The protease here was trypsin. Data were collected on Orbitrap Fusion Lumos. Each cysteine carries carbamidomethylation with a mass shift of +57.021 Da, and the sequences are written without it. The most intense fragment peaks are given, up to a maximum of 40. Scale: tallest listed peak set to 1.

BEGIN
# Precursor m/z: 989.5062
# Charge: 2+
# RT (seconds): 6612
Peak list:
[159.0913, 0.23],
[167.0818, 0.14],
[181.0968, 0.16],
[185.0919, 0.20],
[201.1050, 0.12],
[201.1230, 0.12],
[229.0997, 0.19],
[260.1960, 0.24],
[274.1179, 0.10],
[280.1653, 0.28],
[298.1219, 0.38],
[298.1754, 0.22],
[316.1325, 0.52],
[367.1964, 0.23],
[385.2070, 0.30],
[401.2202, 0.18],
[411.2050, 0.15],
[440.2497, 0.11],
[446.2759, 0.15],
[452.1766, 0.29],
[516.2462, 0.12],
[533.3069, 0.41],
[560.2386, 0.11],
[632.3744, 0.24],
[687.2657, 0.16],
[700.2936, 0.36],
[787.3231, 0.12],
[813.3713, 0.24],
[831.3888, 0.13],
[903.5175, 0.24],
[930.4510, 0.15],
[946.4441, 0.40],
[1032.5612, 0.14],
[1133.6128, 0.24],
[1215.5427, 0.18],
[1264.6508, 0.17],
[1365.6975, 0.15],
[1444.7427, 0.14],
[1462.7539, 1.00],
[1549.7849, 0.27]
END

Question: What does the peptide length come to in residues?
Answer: Residues: 18.

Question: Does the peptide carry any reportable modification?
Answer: Modifications to report: none.

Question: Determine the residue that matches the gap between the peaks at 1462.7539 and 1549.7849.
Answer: Difference 87.0310, in line with serine (S) (residue mass 87.0320).

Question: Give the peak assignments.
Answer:
  260.20 y2 +LK
  446.28 y3 +W
  533.31 y4 +S
  632.37 y5 +V
  903.52 y8 +GTI
  1032.56 y9 +E
  1133.61 y10 +T
  1264.65 y11 +M
  1365.70 y12 +T
  1462.75 y13 +P
  1549.78 y14 +S
  229.10 b2 +MP
  316.13 b3 +S
  516.25 b5 +LS
  946.44 b9
  1444.74 y13-H2O
  298.12 b3-H2O
  411.21 b4-H2O
  1215.54 b12-H2O
  201.11 a2
  167.08 PS-H2O internal
  185.09 PS internal
  201.12 SL internal
  274.12 SW internal
  280.17 PSL-H2O internal
  298.18 PSL internal
  385.21 PSLS internal
  560.24 PTMTE internal
  159.09 imm. W

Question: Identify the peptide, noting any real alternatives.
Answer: MPSLSPTMTEGTIVSWLK
Certainty: 0.99

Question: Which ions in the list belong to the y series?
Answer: y2, y3, y4, y5, y8, y9, y10, y11, y12, y13 and y14.

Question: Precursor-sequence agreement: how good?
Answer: By calculation the m/z is 989.5048, which means an error of +1.4 ppm.

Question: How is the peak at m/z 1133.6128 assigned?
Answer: The ion at m/z 1133.6128 is y10, corresponding to the last 10 residues (TEGTIVSWLK), charge 1+.

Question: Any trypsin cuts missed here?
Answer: None present.